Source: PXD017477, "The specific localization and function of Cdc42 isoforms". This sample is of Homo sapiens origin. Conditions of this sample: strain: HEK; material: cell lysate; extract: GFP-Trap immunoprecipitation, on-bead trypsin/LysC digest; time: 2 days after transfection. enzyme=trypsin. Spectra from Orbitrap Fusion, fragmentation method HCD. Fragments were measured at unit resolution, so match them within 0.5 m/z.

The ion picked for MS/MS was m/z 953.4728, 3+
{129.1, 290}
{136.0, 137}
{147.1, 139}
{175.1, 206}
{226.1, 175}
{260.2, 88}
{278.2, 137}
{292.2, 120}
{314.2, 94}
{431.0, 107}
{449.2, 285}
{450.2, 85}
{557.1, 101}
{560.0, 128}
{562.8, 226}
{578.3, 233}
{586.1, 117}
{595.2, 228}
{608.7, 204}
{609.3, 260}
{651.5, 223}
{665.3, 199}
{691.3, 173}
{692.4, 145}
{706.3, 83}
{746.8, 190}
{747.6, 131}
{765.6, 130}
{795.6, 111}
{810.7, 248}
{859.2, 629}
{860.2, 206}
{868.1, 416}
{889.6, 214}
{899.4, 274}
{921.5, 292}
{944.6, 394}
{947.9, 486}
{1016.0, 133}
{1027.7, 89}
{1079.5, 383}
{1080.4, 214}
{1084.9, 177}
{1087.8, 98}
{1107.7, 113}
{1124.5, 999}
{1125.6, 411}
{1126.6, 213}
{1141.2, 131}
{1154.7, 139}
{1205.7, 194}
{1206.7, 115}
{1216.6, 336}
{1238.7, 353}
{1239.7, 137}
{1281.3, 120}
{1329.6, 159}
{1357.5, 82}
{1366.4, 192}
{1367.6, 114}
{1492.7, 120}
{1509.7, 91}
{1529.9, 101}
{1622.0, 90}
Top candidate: SSSFNTGRIEHLYKNPQAHIEGNMK
Estimated confidence: 99%
Other candidates: -
Mods: none; Calculated mass: 2857.3930 Da; Share of listed intensity explained: 60%; From protein: GDP-mannose 4,6 dehydratase (GMDS, O60547); Species: Homo sapiens; Neutral mass: 2857.397 Da
Explained peaks: y10 at 1124.5, b15-18^2 at 859.2, b15^2 at 868.1, y10 isotope at 1125.6, b10 at 1079.5, y11 at 1238.7, b11 at 1216.6, y1-18 at 129.1, y4 at 449.2, y8 at 899.4, y5 at 578.3, y10^2 at 562.8, b10 isotope at 1080.4, b2 at 175.1, b11^2 at 608.7, b12^2 at 665.3, b21^2 at 1205.7, b13^2 at 746.8, b19^2 at 1084.9, y6 at 691.3, b12 at 1329.6, y1 at 147.1, Y immonium at 136.0, y11 isotope at 1239.7, y2 at 278.2, b18^2 at 1016.0, b20^2 at 1141.2, y13^2 at 765.6, b13 at 1492.7, y13 at 1529.9, y2-18 at 260.2, y4 isotope at 450.2